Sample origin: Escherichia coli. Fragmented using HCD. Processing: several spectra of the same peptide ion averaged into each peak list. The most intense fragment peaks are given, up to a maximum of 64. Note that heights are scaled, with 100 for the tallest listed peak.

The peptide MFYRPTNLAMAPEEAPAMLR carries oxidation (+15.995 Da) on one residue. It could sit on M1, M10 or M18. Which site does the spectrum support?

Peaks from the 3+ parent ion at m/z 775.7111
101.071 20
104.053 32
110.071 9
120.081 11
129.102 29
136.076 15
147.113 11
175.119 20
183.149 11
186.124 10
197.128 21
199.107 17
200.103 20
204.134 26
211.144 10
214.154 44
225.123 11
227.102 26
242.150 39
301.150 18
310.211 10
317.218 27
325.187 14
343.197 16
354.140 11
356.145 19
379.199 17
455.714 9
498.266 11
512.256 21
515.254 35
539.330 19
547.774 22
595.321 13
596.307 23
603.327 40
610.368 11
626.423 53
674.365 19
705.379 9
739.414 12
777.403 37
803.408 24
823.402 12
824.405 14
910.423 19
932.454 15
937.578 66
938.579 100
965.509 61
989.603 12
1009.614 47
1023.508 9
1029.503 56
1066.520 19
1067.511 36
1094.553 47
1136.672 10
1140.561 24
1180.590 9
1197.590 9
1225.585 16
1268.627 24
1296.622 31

Site assignment: M18 (MFYRPTNLAMAPEEAPAM[Oxidation]LR). Checked against y9(2+) at 515.254, y5 at 603.327 and y9 at 1029.503: M18 fits, no fit for M10. The signal assigned to y5 at 603.327, y9 at 1029.503 and b9 at 1094.553 is compatible with M18 and not with M1.

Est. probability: 0.99
Fragment ions: 965.51 y9-CH4SO, 1029.50 y9, 1094.55 b9, 603.33 y5, 515.25 y9(2+), 104.05 immonium M, 1296.62 b11, 803.41 y7, 1268.63 a11, 547.77 b9(2+), 512.26 b8(2+), 175.12 y1, 910.42 b7, 539.33 y5-CH4SO, 356.15 internal PEE, 674.37 y6, 1225.59 b10, 932.45 y8, 136.08 immonium Y, 739.41 y7-CH4SO, 120.08 immonium F, 610.37 y6-CH4SO, 1023.51 b8, 1197.59 a10, 455.71 b7(2+)